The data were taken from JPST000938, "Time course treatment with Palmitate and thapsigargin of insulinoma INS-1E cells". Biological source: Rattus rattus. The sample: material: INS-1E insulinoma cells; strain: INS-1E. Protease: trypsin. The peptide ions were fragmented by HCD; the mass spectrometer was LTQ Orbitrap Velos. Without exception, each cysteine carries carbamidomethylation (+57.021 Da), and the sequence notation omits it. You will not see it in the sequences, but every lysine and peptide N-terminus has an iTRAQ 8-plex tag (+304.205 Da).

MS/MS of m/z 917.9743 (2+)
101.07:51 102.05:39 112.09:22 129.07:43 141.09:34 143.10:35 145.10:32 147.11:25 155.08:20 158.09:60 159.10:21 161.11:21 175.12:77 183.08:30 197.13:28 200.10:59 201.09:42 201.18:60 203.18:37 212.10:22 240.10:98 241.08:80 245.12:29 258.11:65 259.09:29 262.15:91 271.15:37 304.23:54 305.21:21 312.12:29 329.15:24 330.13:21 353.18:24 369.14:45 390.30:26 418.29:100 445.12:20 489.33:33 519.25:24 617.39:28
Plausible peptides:
1. LAQAEEQLEQESR: near certain
Modified residues: only the fixed ones; Molecular formula: C69[13C]7H127N22[15N]O29; Theoretical neutral mass: 1833.9375 Da; Mass error: -1.9 ppm; Share of listed intensity explained: 41%; Bond coverage: 6 of 12; Protein match: Myosin heavy chain 14 (Myh14, A0A8I6A9A3); Stretches of unproven order: A4-E9, Q10-E11
Interpreted peaks: imm(Q) 101.07; imm(E) 102.05; imm(R-NH3) 112.09; y1-NH3 158.09; y1 175.12; y2-NH3 245.12; y2 262.15; tag ion 305.21; internal AEE-H2O 312.12; internal QAE 329.15; internal AEE 330.13; a1 390.30; b1 418.29; b2 489.33; y4 519.25; b3 617.39